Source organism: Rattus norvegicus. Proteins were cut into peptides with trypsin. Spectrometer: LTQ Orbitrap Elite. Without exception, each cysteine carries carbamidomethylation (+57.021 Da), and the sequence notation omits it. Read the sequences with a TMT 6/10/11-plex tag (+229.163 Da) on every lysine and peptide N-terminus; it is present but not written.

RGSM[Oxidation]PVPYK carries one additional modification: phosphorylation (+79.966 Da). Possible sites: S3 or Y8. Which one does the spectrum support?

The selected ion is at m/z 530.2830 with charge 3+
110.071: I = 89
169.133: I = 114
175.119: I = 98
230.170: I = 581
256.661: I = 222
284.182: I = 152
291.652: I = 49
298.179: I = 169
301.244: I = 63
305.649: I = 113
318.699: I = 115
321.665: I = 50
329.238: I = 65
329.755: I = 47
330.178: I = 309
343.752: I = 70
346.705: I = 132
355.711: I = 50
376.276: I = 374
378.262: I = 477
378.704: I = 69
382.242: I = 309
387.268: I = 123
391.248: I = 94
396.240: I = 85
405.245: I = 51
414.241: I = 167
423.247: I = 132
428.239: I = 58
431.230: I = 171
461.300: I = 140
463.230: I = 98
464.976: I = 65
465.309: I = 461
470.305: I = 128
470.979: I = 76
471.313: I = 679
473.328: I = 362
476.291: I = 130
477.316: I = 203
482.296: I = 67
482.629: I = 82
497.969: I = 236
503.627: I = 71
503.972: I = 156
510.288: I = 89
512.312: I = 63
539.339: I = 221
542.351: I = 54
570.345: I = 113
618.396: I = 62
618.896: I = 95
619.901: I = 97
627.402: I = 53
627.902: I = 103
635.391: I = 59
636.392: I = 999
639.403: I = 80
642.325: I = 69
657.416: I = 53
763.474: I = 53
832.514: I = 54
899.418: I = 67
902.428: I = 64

Assigned site S3: RGS[Phospho]M[Oxidation]PVPYK. With the modification on S3 there is a fit to y3++ at 318.699, y2 at 539.339 and y3 at 636.392; with it on Y8 there is not.

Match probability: 99%
Peaks accounted for: 230.170 -> tag ion | 256.661 -> b3-H3PO4++ | 305.649 -> b3++ | 318.699 -> y3++ | 330.178 -> b4-H3PO4++ | 376.276 -> y1 | 378.704 -> b5-H3PO4++ | 428.239 -> b6-H3PO4++ | 512.312 -> b3-H3PO4 | 539.339 -> y2 | 636.392 -> y3 | 832.514 -> y5